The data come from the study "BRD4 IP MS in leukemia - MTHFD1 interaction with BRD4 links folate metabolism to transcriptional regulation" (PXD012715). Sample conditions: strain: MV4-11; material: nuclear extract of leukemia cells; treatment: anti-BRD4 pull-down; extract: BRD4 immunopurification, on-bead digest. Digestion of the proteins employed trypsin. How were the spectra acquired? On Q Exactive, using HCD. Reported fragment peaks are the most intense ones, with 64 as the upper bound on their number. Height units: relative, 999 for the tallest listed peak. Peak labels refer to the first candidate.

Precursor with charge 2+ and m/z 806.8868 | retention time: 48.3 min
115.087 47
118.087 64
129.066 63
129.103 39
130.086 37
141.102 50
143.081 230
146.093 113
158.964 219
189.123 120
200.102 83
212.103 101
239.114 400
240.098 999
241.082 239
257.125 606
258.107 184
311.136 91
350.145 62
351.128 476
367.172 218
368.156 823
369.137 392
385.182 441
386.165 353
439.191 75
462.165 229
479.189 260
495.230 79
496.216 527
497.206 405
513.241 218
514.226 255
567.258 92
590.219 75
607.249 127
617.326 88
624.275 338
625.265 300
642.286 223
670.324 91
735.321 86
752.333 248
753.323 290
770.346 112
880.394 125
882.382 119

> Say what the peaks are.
{"115.087": "int AA-28", "118.087": "y1", "143.081": "int AA", "189.123": "y2", "200.102": "int QA", "240.098": "b2-18", "241.082": "b2-17", "257.125": "int QQ", "258.107": "b2", "368.156": "b3-18", "369.137": "b3-17", "385.182": "int QQQ", "386.165": "b3", "496.216": "b4-18", "497.206": "b4-17", "513.241": "int QQQQ", "514.226": "b4", "624.275": "b5-18", "625.265": "b5-17", "642.286": "b5", "752.333": "b6-18", "753.323": "b6-17", "770.346": "b6", "880.394": "b7-18"}

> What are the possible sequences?
QEQQQQQQQQAAAV
Confidence: 0.99
Could also be: none

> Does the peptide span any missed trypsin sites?
Zero.

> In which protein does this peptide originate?
Bromodomain-containing protein 4 (BRD4, O60885), residues 1291 to 1304.

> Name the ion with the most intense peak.
The peak at m/z 240.098 is assigned to b2-18, which represents the first 2 residues (QE), charge 1+ after loss of water.